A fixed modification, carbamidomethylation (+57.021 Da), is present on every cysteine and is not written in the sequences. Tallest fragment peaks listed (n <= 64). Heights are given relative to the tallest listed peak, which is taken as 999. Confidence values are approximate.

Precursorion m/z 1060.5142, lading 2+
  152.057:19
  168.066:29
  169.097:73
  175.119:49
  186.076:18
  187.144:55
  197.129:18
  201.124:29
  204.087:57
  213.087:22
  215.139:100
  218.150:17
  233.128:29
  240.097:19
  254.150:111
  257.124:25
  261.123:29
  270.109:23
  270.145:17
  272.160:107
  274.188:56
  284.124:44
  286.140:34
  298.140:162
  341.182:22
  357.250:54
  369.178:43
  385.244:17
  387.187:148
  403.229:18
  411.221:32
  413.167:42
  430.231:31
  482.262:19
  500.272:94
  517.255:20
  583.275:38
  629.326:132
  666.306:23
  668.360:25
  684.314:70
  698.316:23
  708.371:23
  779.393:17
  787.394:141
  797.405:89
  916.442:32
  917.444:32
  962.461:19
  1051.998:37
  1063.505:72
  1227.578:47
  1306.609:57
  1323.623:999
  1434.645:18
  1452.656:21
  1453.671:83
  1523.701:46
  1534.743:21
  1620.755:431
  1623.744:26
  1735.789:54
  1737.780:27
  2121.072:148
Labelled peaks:
| m/z | ion |
|---|---|
| 169.10 | internal-PA |
| 175.12 | y1 |
| 187.14 | a2 |
| 197.13 | b2-18 |
| 213.09 | internal-DP |
| 215.14 | b2 |
| 233.13 | internal-PY-28 |
| 254.15 | b3-18 |
| 261.12 | internal-PY |
| 272.16 | b3 |
| 274.19 | y2 |
| 284.12 | internal-DPA |
| 286.14 | internal-GLD |
| 298.14 | internal-PAE |
| 357.25 | a4 |
| 385.24 | b4 |
| 387.19 | internal-TGLD |
| 403.23 | y3 |
| 413.17 | internal-DPAE |
| 482.26 | b5-18 |
| 500.27 | b5 |
| 629.33 | y5 |
| 668.36 | b7 |
| 779.39 | b8-18 |
| 787.39 | y7 |
| 797.41 | b8 |
| 916.44 | y8 |
| 917.44 | y8 isotope |
| 1052.00 | parent-17^2+ |
| 1063.51 | y9 |
| 1323.62 | y11 |
| 1434.65 | y12-18 |
| 1452.66 | y12 |
| 1523.70 | y13 |
| 1620.76 | y14 |
| 1735.79 | y15 |
Peptide call: ITGLDPAEPYFQ[Deamidated]GTPEEVR
Confidence: 99%
Lower-ranked matches: none
Error: +1.4 ppm
Bond coverage: 14 of 18
Protein: Pancreatic triacylglycerol lipase (Pnlip, Q6P8U6)
Location: 189-207
Taxon: Mus musculus
Order not fixed by the main ion series: I1-T2, P9-Y10, G13-T14, P15-E16

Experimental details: The origin of the sample is Mus musculus. Recorded for this sample: strain: NOD; material: pancreatic islets. The digest was prepared with trypsin. Acquired on timsTOF. The software merged each recognised isotope cluster into one peak at charge 1.